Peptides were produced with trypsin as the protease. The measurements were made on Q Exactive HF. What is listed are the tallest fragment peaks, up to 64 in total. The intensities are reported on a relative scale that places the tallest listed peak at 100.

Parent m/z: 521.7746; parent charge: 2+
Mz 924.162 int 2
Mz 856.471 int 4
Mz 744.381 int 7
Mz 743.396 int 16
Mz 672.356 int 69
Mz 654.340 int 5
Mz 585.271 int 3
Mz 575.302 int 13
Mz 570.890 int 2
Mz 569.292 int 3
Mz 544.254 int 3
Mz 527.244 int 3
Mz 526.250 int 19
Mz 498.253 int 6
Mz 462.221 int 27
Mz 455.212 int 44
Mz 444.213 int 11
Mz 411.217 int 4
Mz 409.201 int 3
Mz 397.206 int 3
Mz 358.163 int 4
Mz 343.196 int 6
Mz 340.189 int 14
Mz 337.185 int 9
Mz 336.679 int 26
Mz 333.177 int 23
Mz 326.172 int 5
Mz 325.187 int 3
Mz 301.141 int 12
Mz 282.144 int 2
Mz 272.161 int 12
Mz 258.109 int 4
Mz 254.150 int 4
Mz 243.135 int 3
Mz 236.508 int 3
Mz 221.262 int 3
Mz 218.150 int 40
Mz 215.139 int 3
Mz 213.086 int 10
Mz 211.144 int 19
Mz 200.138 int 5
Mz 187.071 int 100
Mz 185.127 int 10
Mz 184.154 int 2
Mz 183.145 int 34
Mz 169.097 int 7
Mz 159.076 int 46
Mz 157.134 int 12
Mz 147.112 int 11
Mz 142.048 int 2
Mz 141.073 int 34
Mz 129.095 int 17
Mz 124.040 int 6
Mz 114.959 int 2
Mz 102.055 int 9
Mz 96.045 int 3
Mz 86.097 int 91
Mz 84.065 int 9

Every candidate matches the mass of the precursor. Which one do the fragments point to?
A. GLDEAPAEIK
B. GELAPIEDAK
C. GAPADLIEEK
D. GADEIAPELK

Best fit: B

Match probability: 99%
Peak annotations:
imm(L/I) 86.097
imm(E) 102.055
y1 147.112
LA-CO internal 157.134
a2 159.076
AP internal 169.097
LA internal 185.127
b2 187.071
y2-H2O 200.138
PI internal 211.144
EL-CO internal 215.139
y2 218.150
EL internal 243.135
a3 272.161
b3-H2O 282.144
y3 333.177
y6^2+ 336.679
PIE internal 340.189
IED internal 358.163
y4-H2O 444.213
PIED internal 455.212
y4 462.221
PIEDA internal 526.250
y5 575.302
y6-H2O 654.340
y6 672.356
y7 743.396
y8 856.471